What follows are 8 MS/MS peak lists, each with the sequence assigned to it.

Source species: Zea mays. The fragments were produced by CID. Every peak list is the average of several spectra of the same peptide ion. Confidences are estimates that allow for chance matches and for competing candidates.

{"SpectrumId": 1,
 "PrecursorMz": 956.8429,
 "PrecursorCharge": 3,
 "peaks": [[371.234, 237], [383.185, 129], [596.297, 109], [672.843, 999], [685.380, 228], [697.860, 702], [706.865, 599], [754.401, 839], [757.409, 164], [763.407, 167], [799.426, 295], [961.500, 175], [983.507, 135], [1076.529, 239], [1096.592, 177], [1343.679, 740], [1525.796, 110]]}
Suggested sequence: VPDILFNPSLSQTIPGIDGFADSIPVR
Conf.: 0.90
Modifications: none | Residues the ladder does not order: V1-F6, P8-S9, S11-I14, P15-I17, G19-F20, A21-I24, P25-R27
Peaks accounted for:
y3: 371.234
int. PGID: 383.185
b6: 685.380
y7: 757.409
b7: 799.426
y9: 961.500
b9: 983.507
y10: 1076.529
b10: 1096.592
y13: 1343.679
b14: 1525.796

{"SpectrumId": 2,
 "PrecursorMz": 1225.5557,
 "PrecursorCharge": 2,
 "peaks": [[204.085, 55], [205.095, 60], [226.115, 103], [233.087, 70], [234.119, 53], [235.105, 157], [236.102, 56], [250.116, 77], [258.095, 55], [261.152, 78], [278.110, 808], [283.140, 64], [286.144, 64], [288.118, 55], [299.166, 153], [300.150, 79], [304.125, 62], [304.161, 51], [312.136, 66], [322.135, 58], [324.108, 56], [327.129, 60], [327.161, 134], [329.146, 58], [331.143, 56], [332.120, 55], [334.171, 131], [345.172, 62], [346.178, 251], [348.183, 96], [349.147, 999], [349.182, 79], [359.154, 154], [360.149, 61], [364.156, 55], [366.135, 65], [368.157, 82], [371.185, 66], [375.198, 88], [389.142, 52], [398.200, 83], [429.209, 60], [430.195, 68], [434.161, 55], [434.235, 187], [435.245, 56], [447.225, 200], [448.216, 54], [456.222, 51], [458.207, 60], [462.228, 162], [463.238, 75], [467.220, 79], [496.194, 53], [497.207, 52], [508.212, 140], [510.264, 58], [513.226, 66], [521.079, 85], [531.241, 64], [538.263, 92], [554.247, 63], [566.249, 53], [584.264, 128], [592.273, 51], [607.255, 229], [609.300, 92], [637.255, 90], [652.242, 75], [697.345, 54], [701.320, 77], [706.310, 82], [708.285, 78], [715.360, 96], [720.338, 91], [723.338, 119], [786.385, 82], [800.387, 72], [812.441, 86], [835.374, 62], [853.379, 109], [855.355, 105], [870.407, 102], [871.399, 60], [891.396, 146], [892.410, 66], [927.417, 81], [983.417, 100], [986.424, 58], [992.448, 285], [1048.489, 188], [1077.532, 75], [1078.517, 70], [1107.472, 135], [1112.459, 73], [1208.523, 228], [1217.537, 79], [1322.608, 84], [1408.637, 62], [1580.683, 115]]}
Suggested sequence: YNAIFNFGDSITDTGNLC[Carbamidomethyl]TNGR
Conf.: 0.99
Modifications: carbamidomethylation on C18 | Residues the ladder does not order: Y1-N2, S10-I11, G15-N16, N20-R22
Peaks accounted for:
int. FG: 205.095
a2: 250.116
int. IF: 261.152
b2: 278.110
int. NAI: 299.166
b3-NH3: 332.120
y3: 346.178
b3: 349.147
int. IFN: 375.198
y4-H2O: 429.209
y4-NH3: 430.195
int. NFGD: 434.161
a4: 434.235
a4 isotope: 435.245
y4: 447.225
b4: 462.228
b4 isotope: 463.238
b5-NH3: 592.273
y5: 607.255
b5: 609.300
b6-NH3: 706.310
y6: 720.338
b6: 723.338
b7-NH3: 853.379
b7: 870.407
b7 isotope: 871.399
y8: 891.396
y8 isotope: 892.410
b8: 927.417
y18-NH3++: 986.424
y9: 992.448
y10: 1107.472
b10-NH3: 1112.459
y11: 1208.523
y13: 1408.637
y15: 1580.683

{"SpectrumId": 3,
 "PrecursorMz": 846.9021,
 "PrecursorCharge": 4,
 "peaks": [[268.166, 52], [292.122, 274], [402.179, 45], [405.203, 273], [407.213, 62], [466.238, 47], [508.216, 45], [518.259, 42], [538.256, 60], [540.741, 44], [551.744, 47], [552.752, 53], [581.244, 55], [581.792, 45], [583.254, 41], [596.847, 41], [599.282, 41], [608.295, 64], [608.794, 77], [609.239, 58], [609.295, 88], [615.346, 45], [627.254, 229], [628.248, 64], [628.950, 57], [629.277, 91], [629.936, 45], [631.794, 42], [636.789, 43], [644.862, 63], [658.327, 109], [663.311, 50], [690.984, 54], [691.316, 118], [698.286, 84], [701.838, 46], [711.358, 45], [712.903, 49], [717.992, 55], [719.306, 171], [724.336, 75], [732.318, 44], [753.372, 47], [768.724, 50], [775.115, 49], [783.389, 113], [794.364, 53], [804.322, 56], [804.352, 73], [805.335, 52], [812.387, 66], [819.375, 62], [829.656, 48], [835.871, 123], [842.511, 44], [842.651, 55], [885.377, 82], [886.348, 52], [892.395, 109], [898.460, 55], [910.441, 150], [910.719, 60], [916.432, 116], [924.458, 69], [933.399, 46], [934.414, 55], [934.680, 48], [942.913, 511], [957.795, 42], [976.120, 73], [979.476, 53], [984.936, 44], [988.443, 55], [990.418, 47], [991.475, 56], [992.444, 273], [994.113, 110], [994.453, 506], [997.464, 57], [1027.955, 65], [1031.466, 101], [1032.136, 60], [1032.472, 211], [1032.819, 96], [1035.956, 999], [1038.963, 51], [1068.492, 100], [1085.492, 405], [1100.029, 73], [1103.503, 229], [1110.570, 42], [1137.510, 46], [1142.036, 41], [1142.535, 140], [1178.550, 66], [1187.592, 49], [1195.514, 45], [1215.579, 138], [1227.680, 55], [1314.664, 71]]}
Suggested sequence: YQLPGEDLDALVSVTNDEDLEHLVHEYDR
Conf.: 0.99
Modifications: none | Residues the ladder does not order: Y1-Q2, P4-L8, N16-L20, L23-V24, H25-Y27, D28-R29
Peaks accounted for:
int. LPG: 268.166
b2: 292.122
b3: 405.203
y7++: 466.238
y9++: 599.282
int. PGEDLD: 627.254
int. PGEDLD isotope: 628.248
y15+++: 628.950
y15+++ isotope: 629.277
y17+++: 690.984
y17+++ isotope: 691.316
y5: 719.306
p-NH3++++: 842.651
y14++: 892.395
b8: 916.432
y15-NH3++: 934.414
y15++: 942.913
y16++: 992.444
y26+++: 994.113
b9: 1031.466
b27+++: 1032.472
b27+++ isotope: 1032.819
y17++: 1035.956
y8: 1068.492
y18++: 1085.492
y19++: 1142.036
a11: 1187.592
b11: 1215.579
b12: 1314.664

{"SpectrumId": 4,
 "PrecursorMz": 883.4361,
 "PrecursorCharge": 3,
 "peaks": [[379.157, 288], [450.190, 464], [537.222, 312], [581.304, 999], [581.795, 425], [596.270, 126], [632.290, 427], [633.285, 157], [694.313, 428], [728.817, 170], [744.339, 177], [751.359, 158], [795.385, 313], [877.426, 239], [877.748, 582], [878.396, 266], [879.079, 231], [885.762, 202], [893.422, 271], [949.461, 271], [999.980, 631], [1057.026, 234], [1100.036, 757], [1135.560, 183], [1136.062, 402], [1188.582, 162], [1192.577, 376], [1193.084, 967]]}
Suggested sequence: TYNASITLDGILHEETEDGTVLEK
Conf.: 0.90
Modifications: none | Residues the ladder does not order: T1-Y2, L8-K24
Peaks accounted for:
b3: 379.157
b4: 450.190
b5: 537.222
b6-H2O: 632.290
b6-NH3: 633.285
b7: 751.359
y22+++: 795.385
p-H2O+++: 877.426
p-NH3+++: 877.748
y17++: 949.461
y18++: 999.980
y20++: 1100.036
y21++: 1135.560
y21++ isotope: 1136.062
y22++: 1192.577
y22++ isotope: 1193.084

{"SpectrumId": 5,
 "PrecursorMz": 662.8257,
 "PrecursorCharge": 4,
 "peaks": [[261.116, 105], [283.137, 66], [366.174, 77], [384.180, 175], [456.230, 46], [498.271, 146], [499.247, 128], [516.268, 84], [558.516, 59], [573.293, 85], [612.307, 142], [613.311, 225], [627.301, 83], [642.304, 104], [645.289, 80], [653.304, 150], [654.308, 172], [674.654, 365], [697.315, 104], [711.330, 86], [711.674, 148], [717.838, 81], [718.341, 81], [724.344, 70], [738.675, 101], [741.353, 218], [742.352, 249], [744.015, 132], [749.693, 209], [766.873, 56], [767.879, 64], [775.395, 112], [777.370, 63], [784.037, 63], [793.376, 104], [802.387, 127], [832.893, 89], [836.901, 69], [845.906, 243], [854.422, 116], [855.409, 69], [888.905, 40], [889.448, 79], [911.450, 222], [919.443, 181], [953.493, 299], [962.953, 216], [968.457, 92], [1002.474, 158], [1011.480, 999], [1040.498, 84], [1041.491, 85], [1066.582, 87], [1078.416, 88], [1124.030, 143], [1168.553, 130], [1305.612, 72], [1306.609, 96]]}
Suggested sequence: VNSTPQPSFSAVQHGAEGLENSVHR
Conf.: 0.99
Modifications: none | Residues the ladder does not order: V1-T4, V12-Q13, G15-A16, G18-L19, S22-R25
Peaks accounted for:
b3-H2O: 283.137
b4-H2O: 384.180
y8++: 456.230
y4: 498.271
b5: 499.247
y5: 612.307
b6: 627.301
y18+++: 642.304
y12++: 653.304
y19+++: 674.654
b7: 724.344
y6: 741.353
y21+++: 749.693
y14++: 766.873
b8-H2O: 793.376
y15++: 802.387
y16-H2O++: 836.901
y16++: 845.906
b18-H2O++: 888.905
y8: 911.450
y17++: 919.443
y18++: 962.953
y19-H2O++: 1002.474
y19++: 1011.480
y9: 1040.498
y9 isotope: 1041.491
y21++: 1124.030
y11: 1168.553
y12: 1305.612
y12 isotope: 1306.609

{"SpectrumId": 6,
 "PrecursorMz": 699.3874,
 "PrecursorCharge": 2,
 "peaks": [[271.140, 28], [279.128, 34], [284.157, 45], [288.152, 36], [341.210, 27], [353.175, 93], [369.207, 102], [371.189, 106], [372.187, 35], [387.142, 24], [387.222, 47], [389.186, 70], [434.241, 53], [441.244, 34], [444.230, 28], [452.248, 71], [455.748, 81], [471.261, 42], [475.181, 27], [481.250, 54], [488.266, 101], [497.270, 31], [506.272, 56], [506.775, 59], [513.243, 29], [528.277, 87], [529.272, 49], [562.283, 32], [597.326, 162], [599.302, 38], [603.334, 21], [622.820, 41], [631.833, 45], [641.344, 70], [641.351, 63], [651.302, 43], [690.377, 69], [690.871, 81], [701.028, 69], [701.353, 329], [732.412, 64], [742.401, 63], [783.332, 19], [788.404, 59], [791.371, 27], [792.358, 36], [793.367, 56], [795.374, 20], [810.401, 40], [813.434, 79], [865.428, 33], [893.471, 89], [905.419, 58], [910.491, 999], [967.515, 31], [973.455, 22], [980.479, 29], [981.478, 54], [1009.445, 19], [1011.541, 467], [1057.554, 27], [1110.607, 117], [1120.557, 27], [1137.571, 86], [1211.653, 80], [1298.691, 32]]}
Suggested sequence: VSTVTPATISFFK
Conf.: 0.99
Modifications: none | Residues the ladder does not order: F11-K13
Peaks accounted for:
b3: 288.152
b4-H2O: 369.207
int. TPAT: 371.189
int. TPAT isotope: 372.187
b4: 387.222
y3: 441.244
y8++: 455.748
b5: 488.266
y9-H2O++: 497.270
y9++: 506.272
y9++ isotope: 506.775
y4: 528.277
y4 isotope: 529.272
y11-H2O++: 597.326
y12-NH3++: 641.344
y5: 641.351
p-H2O++: 690.377
p-NH3++: 690.871
y6: 742.401
y7: 813.434
y8-NH3: 893.471
y8: 910.491
y9: 1011.541
y10: 1110.607
y11: 1211.653
y12: 1298.691

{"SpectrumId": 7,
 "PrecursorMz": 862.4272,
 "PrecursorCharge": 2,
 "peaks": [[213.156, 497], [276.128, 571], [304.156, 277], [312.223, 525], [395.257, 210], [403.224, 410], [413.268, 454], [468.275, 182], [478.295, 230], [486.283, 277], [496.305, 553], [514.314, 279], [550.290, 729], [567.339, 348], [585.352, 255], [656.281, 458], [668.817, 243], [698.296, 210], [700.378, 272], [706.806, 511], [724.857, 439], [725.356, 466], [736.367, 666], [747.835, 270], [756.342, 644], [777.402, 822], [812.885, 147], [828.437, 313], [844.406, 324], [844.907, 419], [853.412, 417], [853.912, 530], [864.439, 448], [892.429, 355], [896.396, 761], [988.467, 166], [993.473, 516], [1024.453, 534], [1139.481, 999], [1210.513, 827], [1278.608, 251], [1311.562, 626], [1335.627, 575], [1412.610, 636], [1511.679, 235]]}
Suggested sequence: VLVTTADQC[Carbamidomethyl]WFVER
Conf.: 0.99
Modifications: carbamidomethylation on C9 | Residues the ladder does not order: E13-R14
Peaks accounted for:
b2: 213.156
y2: 304.156
b3: 312.223
b4-H2O: 395.257
y3: 403.224
b4: 413.268
b5-H2O: 496.305
b5: 514.314
y4: 550.290
b6-H2O: 567.339
b6: 585.352
y10++: 656.281
y11-NH3++: 698.296
b7: 700.378
y11++: 706.806
y5: 736.367
y12-NH3++: 747.835
y12++: 756.342
y13++: 812.885
b8: 828.437
p-H2O++: 853.412
p-NH3++: 853.912
y6: 896.396
b9: 988.467
y7: 1024.453
y8: 1139.481
y9: 1210.513
y10: 1311.562
y11: 1412.610
y12: 1511.679

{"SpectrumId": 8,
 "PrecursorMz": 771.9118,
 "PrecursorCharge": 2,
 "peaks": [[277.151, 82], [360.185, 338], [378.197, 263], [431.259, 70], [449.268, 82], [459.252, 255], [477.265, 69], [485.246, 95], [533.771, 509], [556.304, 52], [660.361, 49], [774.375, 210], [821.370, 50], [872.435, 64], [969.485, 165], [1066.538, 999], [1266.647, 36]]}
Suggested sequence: YLTVPPPDSAQQVK
Conf.: 0.90
Modifications: none | Residues the ladder does not order: Y1-L2, P7-D8, S9-K14
Peaks accounted for:
b2: 277.151
b3-H2O: 360.185
b3: 378.197
a4: 449.268
b4-H2O: 459.252
b4: 477.265
y9++: 485.246
y10++: 533.771
b5-H2O: 556.304
y6: 660.361
y8: 872.435
y9: 969.485
y10: 1066.538
y12: 1266.647